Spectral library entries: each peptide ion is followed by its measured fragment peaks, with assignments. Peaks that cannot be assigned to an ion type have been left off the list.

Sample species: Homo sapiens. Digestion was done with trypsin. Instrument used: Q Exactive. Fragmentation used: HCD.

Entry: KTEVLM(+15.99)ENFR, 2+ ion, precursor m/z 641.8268
```text
m/z 101.108 intensiteit 0.283 = a1
m/z 102.055 intensiteit 0.082 = E immonium
m/z 175.119 intensiteit 0.219 = y1
m/z 212.138 intensiteit 0.155 = b2-H2O
m/z 213.124 intensiteit 0.108 = b2-NH3
m/z 230.150 intensiteit 0.220 = b2
m/z 330.168 intensiteit 0.101 = int(TEV)
m/z 359.195 intensiteit 0.094 = b3
m/z 430.266 intensiteit 0.103 = a4
m/z 436.228 intensiteit 0.155 = y3
m/z 458.263 intensiteit 0.120 = b4
m/z 565.271 intensiteit 0.172 = y4
m/z 609.828 intensiteit 1.000 = prec-CH4SO++
m/z 632.823 intensiteit 0.215 = prec-H2O++
m/z 633.320 intensiteit 0.266 = prec-H2O++ M+1
m/z 648.309 intensiteit 0.242 = y5-CH4SO
m/z 712.307 intensiteit 0.272 = y5
m/z 761.394 intensiteit 0.328 = y6-CH4SO
m/z 825.391 intensiteit 0.431 = y6
m/z 860.465 intensiteit 0.238 = y7-CH4SO
m/z 924.459 intensiteit 0.241 = y7
m/z 989.504 intensiteit 0.368 = y8-CH4SO
m/z 1053.500 intensiteit 0.442 = y8
m/z 1090.554 intensiteit 0.528 = y9-CH4SO
m/z 1136.541 intensiteit 0.090 = y9-H2O
m/z 1154.549 intensiteit 0.544 = y9
```
Conf.: confident

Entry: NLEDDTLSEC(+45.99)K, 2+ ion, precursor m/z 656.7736
```text
m/z 102.055 intensiteit 0.099 = E immonium
m/z 129.102 intensiteit 0.301 = y1-H2O
m/z 130.086 intensiteit 0.054 = y1-NH3
m/z 147.112 intensiteit 0.122 = y1
m/z 183.113 intensiteit 0.204 = int(LS-H2O)
m/z 197.128 intensiteit 0.070 = int(TL-H2O)
m/z 200.139 intensiteit 1.000 = a2
m/z 201.122 intensiteit 0.091 = int(LS)
m/z 211.107 intensiteit 0.057 = b2-NH3
m/z 215.139 intensiteit 0.367 = int(TL)
m/z 217.081 intensiteit 0.033 = int(DT)
m/z 225.123 intensiteit 0.042 = int(LE-H2O)
m/z 228.134 intensiteit 0.263 = b2
m/z 243.133 intensiteit 0.145 = int(LE)
m/z 296.109 intensiteit 0.137 = y2
m/z 340.151 intensiteit 0.030 = b3-NH3
m/z 357.176 intensiteit 0.068 = b3
m/z 407.139 intensiteit 0.031 = y3-H2O
m/z 512.183 intensiteit 0.171 = y4
m/z 625.268 intensiteit 0.074 = y5
m/z 726.316 intensiteit 0.096 = y6
m/z 841.337 intensiteit 0.070 = y7
m/z 956.367 intensiteit 0.175 = y8
m/z 1067.399 intensiteit 0.087 = y9-H2O
m/z 1085.409 intensiteit 0.320 = y9
```
Conf.: confident

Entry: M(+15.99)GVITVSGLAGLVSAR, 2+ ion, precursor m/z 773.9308
```text
m/z 205.064 intensiteit 0.459 = b2
m/z 240.134 intensiteit 0.232 = b3-CH4SO
m/z 276.138 intensiteit 0.249 = a3
m/z 304.132 intensiteit 1.000 = b3
m/z 602.363 intensiteit 0.118 = y6
m/z 673.399 intensiteit 0.141 = y7
m/z 843.509 intensiteit 0.332 = y9
m/z 930.538 intensiteit 0.775 = y10
m/z 1029.604 intensiteit 0.325 = y11
m/z 1130.653 intensiteit 0.664 = y12
m/z 1243.737 intensiteit 0.591 = y13
```
Conf.: fairly confident

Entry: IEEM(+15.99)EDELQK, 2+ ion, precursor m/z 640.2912
```text
m/z 101.071 intensiteit 0.127 = Q immonium
m/z 102.055 intensiteit 0.194 = E immonium
m/z 129.102 intensiteit 0.678 = y1-H2O
m/z 130.086 intensiteit 0.271 = y1-NH3
m/z 147.113 intensiteit 0.630 = y1
m/z 215.139 intensiteit 1.000 = a2
m/z 243.133 intensiteit 0.699 = b2
m/z 258.144 intensiteit 0.155 = y2-NH3
m/z 275.171 intensiteit 0.169 = y2
m/z 388.254 intensiteit 0.148 = y3
m/z 517.297 intensiteit 0.144 = y4
m/z 608.292 intensiteit 0.109 = prec-CH4SO++
m/z 632.324 intensiteit 0.266 = y5
m/z 761.367 intensiteit 0.371 = y6
m/z 908.400 intensiteit 0.234 = y7
m/z 973.444 intensiteit 0.254 = y8-CH4SO
m/z 1019.436 intensiteit 0.120 = y8-H2O
m/z 1037.443 intensiteit 0.479 = y8
m/z 1166.484 intensiteit 0.303 = y9
```
Conf.: confident

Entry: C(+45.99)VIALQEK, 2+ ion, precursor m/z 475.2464
```text
m/z 72.082 intensiteit 0.277 = V immonium
m/z 84.045 intensiteit 0.065 = E-H2O immonium
m/z 84.081 intensiteit 0.096 = K-NH3 immonium
m/z 86.097 intensiteit 0.962 = L/I immonium
m/z 101.071 intensiteit 0.101 = Q immonium
m/z 102.055 intensiteit 0.041 = E immonium
m/z 122.010 intensiteit 0.044 = a1
m/z 129.102 intensiteit 0.125 = y1-H2O
m/z 130.086 intensiteit 0.046 = y1-NH3
m/z 147.113 intensiteit 0.105 = y1
m/z 157.134 intensiteit 0.094 = int(IA-CO)
m/z 185.129 intensiteit 0.108 = int(IA)
m/z 185.165 intensiteit 0.099 = int(VI-CO)
m/z 213.159 intensiteit 0.034 = int(VI)
m/z 221.078 intensiteit 1.000 = a2
m/z 242.149 intensiteit 0.055 = int(LQ)
m/z 249.073 intensiteit 0.295 = b2
m/z 258.109 intensiteit 0.044 = int(QE)
m/z 258.144 intensiteit 0.051 = y2-H2O
m/z 276.155 intensiteit 0.076 = y2
m/z 313.186 intensiteit 0.030 = int(ALQ)
m/z 351.213 intensiteit 0.033 = y6++
m/z 362.155 intensiteit 0.027 = b3
m/z 386.203 intensiteit 0.049 = y3-H2O
m/z 387.186 intensiteit 0.075 = y3-NH3
m/z 404.214 intensiteit 0.062 = y3
m/z 442.229 intensiteit 0.031 = int(ALQE)
m/z 517.299 intensiteit 0.176 = y4
m/z 588.335 intensiteit 0.318 = y5
m/z 701.419 intensiteit 0.459 = y6
```
Conf.: confident